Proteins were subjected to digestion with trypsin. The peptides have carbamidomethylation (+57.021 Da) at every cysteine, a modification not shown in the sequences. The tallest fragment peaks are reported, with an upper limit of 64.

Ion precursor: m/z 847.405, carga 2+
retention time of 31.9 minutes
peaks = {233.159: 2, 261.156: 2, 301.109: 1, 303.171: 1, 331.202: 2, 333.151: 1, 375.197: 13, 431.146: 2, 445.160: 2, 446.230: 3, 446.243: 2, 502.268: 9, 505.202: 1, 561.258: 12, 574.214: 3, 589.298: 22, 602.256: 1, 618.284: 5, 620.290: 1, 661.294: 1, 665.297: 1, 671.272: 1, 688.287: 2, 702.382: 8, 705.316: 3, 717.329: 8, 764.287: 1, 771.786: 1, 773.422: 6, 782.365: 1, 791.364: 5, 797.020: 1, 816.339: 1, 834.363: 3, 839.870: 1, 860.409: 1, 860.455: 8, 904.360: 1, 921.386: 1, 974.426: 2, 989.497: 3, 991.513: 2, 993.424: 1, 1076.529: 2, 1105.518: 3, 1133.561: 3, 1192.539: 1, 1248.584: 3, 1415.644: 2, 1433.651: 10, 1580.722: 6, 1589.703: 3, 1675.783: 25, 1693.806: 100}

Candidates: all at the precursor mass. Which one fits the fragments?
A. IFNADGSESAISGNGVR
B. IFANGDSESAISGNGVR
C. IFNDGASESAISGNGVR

Option A. Number of matched b and y ions: 22 for A, 19 for B and 18 for C.

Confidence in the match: high
Labelled peaks: 233.159 = a(2) | 261.156 = b(2) | 331.202 = y(3) | 333.151 = int. FNA | 375.197 = b(3) | 446.243 = b(4) | 502.268 = y(5) | 561.258 = b(5) | 589.298 = y(6) | 618.284 = b(6) | 688.287 = b(7)-NH3 | 702.382 = y(7) | 705.316 = b(7) | 717.329 = y(15)^2 | 773.422 = y(8) | 782.365 = y(16)-NH3^2 | 816.339 = b(8)-H2O | 834.363 = b(8) | 860.455 = y(9) | 904.360 = b(9)-NH3 | 921.386 = b(9) | 974.426 = b(10)-H2O | 989.497 = y(10) | 1076.529 = y(11) | 1105.518 = b(11) | 1133.561 = y(12) | 1192.539 = b(12) | 1248.584 = y(13) | 1415.644 = y(15)-H2O | 1433.651 = y(15) | 1580.722 = y(16) | 1693.806 = precursor